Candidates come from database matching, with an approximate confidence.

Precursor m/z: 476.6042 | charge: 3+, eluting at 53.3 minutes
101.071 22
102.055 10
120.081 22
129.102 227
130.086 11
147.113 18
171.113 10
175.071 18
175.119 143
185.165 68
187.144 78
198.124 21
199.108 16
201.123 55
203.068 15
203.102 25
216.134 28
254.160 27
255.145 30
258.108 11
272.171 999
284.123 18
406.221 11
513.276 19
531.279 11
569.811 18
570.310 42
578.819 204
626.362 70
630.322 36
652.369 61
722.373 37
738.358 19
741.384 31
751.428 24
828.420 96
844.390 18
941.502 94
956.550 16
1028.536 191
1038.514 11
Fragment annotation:
y1: 175.119
y2: 272.171
b2: 216.134
b5: 531.279
b11(2+): 578.819
y2-H2O: 254.160
y2-NH3: 255.145
b2-H2O: 198.124
b2-NH3: 199.108
b11-H2O(2+): 569.811
b11-NH3(2+): 570.310
SD-CO internal: 175.071
SI internal: 201.123
SD internal: 203.068
Putative peptide: KSISDIIAGRDPR (prob. 0.90)
Formula: C60H106N20O20
Calculated mass: 1426.7892 Da
Precursor mass error: +1.1 ppm
Share of listed intensity explained: 56%
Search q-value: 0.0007
Organism: Escherichia coli
Residues the ladder does not order: K1-S2, I3-D5, I6-D11

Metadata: Origin (species): Escherichia coli. Recorded for this sample: strain: K-12; material: cell pellet; medium: M9 minimal medium with glucose. The protease here was trypsin. Fragmentation: HCD; instrument: Q Exactive Plus.